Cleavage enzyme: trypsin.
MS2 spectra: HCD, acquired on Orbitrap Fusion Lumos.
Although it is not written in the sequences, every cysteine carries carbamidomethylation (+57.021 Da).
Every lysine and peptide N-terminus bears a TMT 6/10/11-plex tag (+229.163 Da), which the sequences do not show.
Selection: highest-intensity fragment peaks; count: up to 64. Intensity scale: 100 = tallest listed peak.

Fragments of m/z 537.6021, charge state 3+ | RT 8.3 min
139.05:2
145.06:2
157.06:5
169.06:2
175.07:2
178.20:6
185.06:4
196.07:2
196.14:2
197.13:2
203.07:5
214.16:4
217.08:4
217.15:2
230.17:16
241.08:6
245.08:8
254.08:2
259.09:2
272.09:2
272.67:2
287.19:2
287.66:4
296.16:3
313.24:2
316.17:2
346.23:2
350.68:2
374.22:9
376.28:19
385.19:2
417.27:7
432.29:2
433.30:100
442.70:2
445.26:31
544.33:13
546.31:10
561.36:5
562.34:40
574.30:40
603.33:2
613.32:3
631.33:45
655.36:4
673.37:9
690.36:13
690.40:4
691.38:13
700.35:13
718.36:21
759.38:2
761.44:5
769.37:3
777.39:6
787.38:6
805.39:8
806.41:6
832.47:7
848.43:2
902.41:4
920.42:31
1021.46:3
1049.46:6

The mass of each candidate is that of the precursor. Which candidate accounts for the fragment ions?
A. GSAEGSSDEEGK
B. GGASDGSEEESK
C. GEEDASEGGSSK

GSAEGSSDEEGK, labeled A.

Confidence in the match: 0.99
Peak labels: y2 433.30; b5 631.33; y3 562.34; b4 574.30; b3 445.26; b8 920.42; b6 718.36; y1 376.28; tag ion 230.17; b6-18 700.35; a6 690.36; y4 691.38; y3-18 544.33; a4 546.31; y4-18 673.37; b2 374.22; internal DE 245.08; b7 805.39; a3 417.27; y5 806.41; a7 777.39; b9 1049.46; b7-18 787.38; internal EE-18 241.08; internal SD 203.07; internal SS-18 157.06; internal DE-28 217.08; internal SD-18 185.06; b8-18 902.41; b5-18 613.32; a9 1021.46; b1 287.19; a2 346.23; internal SS 175.07; y2(2+) 217.15; y3-18(2+) 272.67; a5 603.33; internal GS 145.06; internal EE 259.09